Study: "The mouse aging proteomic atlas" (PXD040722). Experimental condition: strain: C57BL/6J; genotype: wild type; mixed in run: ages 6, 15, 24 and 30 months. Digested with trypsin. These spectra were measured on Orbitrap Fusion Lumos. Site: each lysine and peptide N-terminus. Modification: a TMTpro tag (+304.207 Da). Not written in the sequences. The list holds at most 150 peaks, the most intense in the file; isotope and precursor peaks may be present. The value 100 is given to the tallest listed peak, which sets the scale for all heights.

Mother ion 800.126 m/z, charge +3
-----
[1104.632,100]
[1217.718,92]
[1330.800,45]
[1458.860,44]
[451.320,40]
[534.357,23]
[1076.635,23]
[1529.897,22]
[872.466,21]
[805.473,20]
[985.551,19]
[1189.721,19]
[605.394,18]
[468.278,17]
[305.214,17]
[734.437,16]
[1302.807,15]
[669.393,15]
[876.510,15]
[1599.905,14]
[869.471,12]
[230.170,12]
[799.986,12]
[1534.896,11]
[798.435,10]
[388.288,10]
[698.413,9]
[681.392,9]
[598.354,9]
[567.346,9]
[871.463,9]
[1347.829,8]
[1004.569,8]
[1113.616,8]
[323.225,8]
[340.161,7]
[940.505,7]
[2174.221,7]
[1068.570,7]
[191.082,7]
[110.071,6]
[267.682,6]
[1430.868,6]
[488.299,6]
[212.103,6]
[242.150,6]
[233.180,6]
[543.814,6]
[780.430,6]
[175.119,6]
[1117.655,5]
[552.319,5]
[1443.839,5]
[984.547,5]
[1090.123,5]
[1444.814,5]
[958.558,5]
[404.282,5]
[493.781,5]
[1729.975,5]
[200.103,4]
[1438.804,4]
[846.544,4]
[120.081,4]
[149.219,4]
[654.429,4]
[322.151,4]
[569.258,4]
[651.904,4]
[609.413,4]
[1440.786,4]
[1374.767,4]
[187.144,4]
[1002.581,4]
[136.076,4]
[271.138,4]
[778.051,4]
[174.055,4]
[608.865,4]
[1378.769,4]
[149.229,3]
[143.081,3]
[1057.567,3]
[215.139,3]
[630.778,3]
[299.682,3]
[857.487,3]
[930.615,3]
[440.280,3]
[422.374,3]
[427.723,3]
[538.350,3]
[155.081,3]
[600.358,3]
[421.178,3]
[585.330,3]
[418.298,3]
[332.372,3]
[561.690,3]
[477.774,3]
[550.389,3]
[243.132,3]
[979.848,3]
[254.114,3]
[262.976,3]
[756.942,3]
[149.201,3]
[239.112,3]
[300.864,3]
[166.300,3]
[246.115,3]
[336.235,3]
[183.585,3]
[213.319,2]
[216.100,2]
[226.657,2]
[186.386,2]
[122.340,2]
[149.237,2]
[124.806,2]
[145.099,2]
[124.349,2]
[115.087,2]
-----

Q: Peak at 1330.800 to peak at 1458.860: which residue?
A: gap=128.060; residue=glutamine (Q); residue mass=128.059

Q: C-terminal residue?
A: Lysine (K).

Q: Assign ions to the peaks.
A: 451.320 y1+, 598.354 y2+, 299.682 y2++, 669.393 y3+, 798.435 y4+, 869.471 y5+, 940.505 y6+, 1068.570 y7+, 488.299 b7++, 1104.632 b8+, 1217.718 b9+, 1330.800 b10+, 1458.860 b11+, 1529.897 b12+, 1729.975 b14+, 534.357 y2-CH4SO+, 267.682 y2-CH4SO++, 605.394 y3-CH4SO+, 734.437 y4-CH4SO+, 780.430 y4-H2O+, 805.473 y5-CH4SO+, 876.510 y6-CH4SO+, 1004.569 y7-CH4SO+, 1117.655 y8-CH4SO+, 958.558 b7-NH3+, 543.814 b8-H2O++, 600.358 b9-H2O++, 756.942 b12-NH3++, 1076.635 a8+, 1189.721 a9+, 1302.807 a10+, 1430.868 a11+, 115.087 AA-CO internal, 143.081 AA internal, 200.103 QA internal, 215.139 EL-CO internal, 216.100 AGS internal, 242.150 IQ internal, 243.132 EL internal, 271.138 QAA internal, 305.214 intact tag

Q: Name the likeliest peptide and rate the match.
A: RVAGSVTELIQAAEAM(ox)K (confidence 0.99)

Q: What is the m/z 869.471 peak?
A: m/z 869.471 represents y5+, namely the last 5 residues (AEAMK), charge 1+.